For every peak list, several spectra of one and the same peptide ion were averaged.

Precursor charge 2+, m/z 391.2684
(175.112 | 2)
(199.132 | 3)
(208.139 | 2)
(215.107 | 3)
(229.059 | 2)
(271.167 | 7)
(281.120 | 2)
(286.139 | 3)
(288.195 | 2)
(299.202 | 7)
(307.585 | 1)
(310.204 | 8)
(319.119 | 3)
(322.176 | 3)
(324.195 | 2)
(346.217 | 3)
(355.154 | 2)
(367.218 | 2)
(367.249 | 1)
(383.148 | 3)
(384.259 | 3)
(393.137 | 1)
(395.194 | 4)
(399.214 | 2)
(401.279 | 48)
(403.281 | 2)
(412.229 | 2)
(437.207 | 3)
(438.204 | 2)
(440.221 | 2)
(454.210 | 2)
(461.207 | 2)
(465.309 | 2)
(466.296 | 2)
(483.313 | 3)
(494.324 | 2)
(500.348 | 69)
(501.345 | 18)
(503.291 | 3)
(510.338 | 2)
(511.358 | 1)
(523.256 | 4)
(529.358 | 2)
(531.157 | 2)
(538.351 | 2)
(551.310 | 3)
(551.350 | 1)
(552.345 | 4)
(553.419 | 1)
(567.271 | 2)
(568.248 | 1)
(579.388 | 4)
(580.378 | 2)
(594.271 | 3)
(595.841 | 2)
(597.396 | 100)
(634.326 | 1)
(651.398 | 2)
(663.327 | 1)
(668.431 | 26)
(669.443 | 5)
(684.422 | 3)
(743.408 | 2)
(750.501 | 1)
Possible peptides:
  LAPVLIR (almost certain)
Formula: C37H68N10O8
Explained intensity: 69%
Identified fragments:
y(2)	288.195
y(5)(2+)	299.202
internal PVL	310.204
y(3)	401.279
b(5)	494.324
y(4)	500.348
y(4) 13C	501.345
y(5)	597.396
y(6)	668.431
y(6) 13C	669.443

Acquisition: Derived from Zea mays. Fragment ions were generated by CID.